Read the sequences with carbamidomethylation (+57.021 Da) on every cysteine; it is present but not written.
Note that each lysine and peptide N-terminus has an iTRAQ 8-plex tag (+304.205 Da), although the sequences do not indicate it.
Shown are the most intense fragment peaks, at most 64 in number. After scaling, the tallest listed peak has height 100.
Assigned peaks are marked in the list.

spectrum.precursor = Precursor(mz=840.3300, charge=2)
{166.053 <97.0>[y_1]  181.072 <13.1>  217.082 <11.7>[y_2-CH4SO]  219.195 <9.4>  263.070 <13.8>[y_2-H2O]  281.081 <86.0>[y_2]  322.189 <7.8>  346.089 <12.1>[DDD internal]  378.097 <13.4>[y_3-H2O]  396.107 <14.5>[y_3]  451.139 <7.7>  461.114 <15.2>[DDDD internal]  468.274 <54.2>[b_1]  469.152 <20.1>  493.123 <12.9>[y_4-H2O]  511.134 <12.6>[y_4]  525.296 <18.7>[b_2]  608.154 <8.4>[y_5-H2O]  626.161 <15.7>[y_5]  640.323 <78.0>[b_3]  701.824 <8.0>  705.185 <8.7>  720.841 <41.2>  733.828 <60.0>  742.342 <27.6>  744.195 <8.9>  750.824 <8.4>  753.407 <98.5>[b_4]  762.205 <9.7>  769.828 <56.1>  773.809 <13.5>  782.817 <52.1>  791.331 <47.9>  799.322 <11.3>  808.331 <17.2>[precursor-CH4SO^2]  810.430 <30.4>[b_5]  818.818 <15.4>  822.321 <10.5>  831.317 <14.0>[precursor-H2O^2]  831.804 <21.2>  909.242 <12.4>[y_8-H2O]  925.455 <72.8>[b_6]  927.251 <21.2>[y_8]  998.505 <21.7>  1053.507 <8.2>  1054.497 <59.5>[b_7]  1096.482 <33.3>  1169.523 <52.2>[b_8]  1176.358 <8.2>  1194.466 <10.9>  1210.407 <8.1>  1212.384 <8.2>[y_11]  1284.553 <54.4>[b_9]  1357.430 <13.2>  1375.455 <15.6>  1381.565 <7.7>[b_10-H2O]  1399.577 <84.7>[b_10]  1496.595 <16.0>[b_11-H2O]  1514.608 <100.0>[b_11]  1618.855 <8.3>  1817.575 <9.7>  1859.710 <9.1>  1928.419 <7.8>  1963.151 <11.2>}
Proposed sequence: YGDIGDEDDDDM(ox) (99%)
Molecular formula: C60[13C]7H98N15[15N]O32S
Monoisotopic mass: 1678.6459 Da
Matched intensity: 64%
Measured neutral mass: 1678.645 Da
Order not fixed by the main ion series: none

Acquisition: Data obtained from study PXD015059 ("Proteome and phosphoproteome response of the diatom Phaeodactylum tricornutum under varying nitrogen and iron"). Sample source (organism): Phaeodactylum tricornutum. Sample details: material: cells; fraction: fraction 2. Mass spectrometer used: LTQ Orbitrap Velos.